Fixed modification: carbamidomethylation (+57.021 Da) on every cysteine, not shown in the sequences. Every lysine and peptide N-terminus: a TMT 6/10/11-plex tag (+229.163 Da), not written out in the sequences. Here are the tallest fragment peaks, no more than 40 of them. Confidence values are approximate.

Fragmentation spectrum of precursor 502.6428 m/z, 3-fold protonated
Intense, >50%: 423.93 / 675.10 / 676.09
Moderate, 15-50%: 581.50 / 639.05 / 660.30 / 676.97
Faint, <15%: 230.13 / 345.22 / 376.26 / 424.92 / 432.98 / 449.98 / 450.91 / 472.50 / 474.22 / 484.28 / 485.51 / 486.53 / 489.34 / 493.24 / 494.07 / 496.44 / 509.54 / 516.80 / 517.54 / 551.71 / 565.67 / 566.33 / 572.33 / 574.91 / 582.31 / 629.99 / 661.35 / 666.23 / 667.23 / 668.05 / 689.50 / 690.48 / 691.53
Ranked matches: {"DEEGKLK": 0.85, "DEEGKIK": 0.05}
Leucine and isoleucine cannot be told apart here.
Molecular formula: C58[13C]12H119N12[15N]3O20 | Monoisotopic mass: 1504.9069 Da | Precursor error: -0.2 ppm | Backbone bonds with an ion: 5 of 6 | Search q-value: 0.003 | Observed mass: 1504.907 Da
Explained peaks under the best match: b1 345.22, y1 376.26, y3^2+ 423.93, b2 474.22, y2 489.34, y5^2+ 516.80, y6^2+ 581.50, b4 660.30, b4 M+1 661.35

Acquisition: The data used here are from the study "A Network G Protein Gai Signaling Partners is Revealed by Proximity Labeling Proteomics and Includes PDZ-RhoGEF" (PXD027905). Source organism: Homo sapiens. For digestion, trypsin was used. Spectra were acquired by CID fragmentation; the instrument was Orbitrap Fusion. Fragment tolerance: 0.5 m/z.